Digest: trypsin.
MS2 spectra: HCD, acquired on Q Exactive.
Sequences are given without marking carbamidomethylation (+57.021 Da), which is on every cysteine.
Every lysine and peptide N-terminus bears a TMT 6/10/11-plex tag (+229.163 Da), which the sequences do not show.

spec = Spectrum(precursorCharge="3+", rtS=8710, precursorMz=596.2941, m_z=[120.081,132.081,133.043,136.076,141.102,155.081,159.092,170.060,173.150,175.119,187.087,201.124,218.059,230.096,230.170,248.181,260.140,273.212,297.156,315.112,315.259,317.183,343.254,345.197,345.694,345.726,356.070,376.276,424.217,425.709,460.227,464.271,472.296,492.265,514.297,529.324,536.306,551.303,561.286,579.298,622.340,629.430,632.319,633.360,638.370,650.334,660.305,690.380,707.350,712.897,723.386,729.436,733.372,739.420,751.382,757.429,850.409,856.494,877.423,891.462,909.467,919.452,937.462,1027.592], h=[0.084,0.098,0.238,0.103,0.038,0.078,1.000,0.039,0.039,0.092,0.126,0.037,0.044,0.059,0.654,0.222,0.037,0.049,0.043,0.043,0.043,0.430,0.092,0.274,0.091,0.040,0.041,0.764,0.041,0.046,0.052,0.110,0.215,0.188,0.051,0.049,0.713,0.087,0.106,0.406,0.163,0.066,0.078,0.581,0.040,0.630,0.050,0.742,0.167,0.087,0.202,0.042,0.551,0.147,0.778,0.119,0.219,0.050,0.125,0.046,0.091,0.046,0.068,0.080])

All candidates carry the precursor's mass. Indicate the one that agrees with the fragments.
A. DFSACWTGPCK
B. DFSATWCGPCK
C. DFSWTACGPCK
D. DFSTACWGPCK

Option B.

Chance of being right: 99%
What each peak is: 120.081: immonium F, 133.043: immonium C(cam), 155.081: internal GP, 159.092: immonium W, 218.059: internal CG, 230.170: cleaved tag, 315.112: internal CGP, 317.183: y3++, 345.197: b1+, 345.694: y4++, 376.276: y1+, 425.709: y5++, 464.271: a2+, 492.265: b2+, 536.306: y2+, 551.303: a3+, 561.286: b3-H2O+, 579.298: b3+, 622.340: a4+, 632.319: b4-H2O+, 633.360: y3+, 650.334: b4+, 690.380: y4+, 723.386: a5+, 733.372: b5-H2O+, 751.382: b5+, 850.409: y5+, 909.467: a6+, 919.452: b6-H2O+, 937.462: b6+